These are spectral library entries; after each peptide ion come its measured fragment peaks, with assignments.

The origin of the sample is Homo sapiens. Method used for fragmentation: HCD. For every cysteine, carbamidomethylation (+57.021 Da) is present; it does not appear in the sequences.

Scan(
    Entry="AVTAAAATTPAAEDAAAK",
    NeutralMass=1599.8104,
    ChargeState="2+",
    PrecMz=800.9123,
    ms2=[
    (115.0863,12,"int(AA-CO)"),
    (119.2855,10),
    (120.0805,18),
    (126.0547,12),
    (129.1020,100,"y1-H2O"),
    (129.1100,11),
    (130.0860,24,"y1-NH3"),
    (138.0542,14),
    (143.0806,10,"int(AA)"),
    (143.1171,20,"a2"),
    (147.1122,65,"y1"),
    (155.0813,14,"int(TA-H2O)"),
    (169.0968,17,"int(PA)"),
    (171.1126,19,"b2"),
    (173.0914,38,"int(TA)"),
    (175.1187,14),
    (187.1066,22),
    (197.1299,10),
    (201.1229,19,"y2-NH3"),
    (213.1242,18),
    (215.1031,16),
    (217.0820,19),
    (218.1499,12,"y2"),
    (226.1177,23,"int(TAA-H2O)"),
    (239.0633,11),
    (244.1283,42,"int(TAA)"),
    (254.1490,50,"b3-H2O"),
    (272.1597,39,"b3"),
    (289.1887,15,"y3"),
    (297.1552,19),
    (313.1849,14),
    (315.1652,17,"int(TAAA)"),
    (325.1863,23,"b4-H2O"),
    (327.1644,13),
    (343.1958,42,"b4"),
    (360.2223,16,"y4"),
    (368.1926,48),
    (374.2026,12),
    (386.2003,17),
    (414.2332,23,"b5"),
    (415.2299,17),
    (467.2558,14,"b6-H2O"),
    (469.4209,12),
    (475.2549,15,"y5"),
    (484.1945,15),
    (485.2691,44,"b6"),
    (512.4480,10),
    (673.8624,21),
    (693.3081,13),
    (745.7726,12),
    (750.8217,14),
    (755.5875,13),
    (843.4224,96,"y9"),
    (843.7795,11),
    (844.4123,43),
    (903.4031,22),
    (944.4609,49,"y10"),
    (949.6304,12),
    (1004.4625,20),
    (1045.4994,66,"y11"),
    (1116.5417,39,"y12"),
    (1117.5292,16),
    (1187.5763,21,"y13"),
    (1258.6160,20,"y14")
]
)
Confidence: near certain, 99%

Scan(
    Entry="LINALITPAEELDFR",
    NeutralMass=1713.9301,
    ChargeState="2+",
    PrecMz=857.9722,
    ms2=[
    (120.0811,11,"F immonium"),
    (129.1026,5),
    (147.1130,4),
    (157.1340,2,"int(AL-CO)"),
    (158.0920,7,"y1-NH3"),
    (175.1192,8,"y1"),
    (185.1292,5,"int(AL)"),
    (186.0875,11,"int(NA)"),
    (199.1804,41,"a2"),
    (201.1234,2),
    (227.1756,23,"b2"),
    (228.1339,5,"int(IN)"),
    (244.1659,15),
    (253.1901,2),
    (271.1761,8),
    (282.1463,4),
    (284.1966,6),
    (298.1395,6,"int(PAE)"),
    (298.2128,5,"int(ALI)"),
    (299.1716,46,"int(INA)"),
    (322.1872,44,"y2"),
    (327.1665,9),
    (341.2185,29,"b3"),
    (367.2338,8),
    (384.2613,11,"a4"),
    (395.2289,14,"b4-NH3"),
    (412.2555,79,"b4"),
    (480.3186,12),
    (495.2938,8),
    (497.3450,11,"a5"),
    (508.3129,12,"b5-NH3"),
    (513.3030,5),
    (525.3407,31,"b5"),
    (608.3762,7),
    (609.3672,4),
    (614.3262,6),
    (621.3973,5,"b6-NH3"),
    (626.3866,2),
    (638.4265,8,"b6"),
    (655.2955,2,"int(PAEELD)"),
    (679.3405,5,"y5"),
    (739.4664,4,"b7"),
    (879.4202,4,"y7"),
    (880.4227,4,"y7 iso1"),
    (892.5131,5),
    (915.4725,6),
    (976.4735,95,"y8"),
    (1033.4933,14),
    (1059.5167,4,"y9-H2O"),
    (1060.5160,4,"y9-H2O iso1"),
    (1077.5215,100,"y9"),
    (1118.7006,6),
    (1119.6874,3),
    (1142.5631,2),
    (1173.5916,2),
    (1190.6061,86,"y10"),
    (1215.6803,7),
    (1257.5812,4),
    (1303.6956,26,"y11"),
    (1358.6298,2),
    (1374.7314,7,"y12"),
    (1486.6819,4),
    (1487.6873,6),
    (1488.7595,12,"y13")
]
)
Confidence: near certain, 99%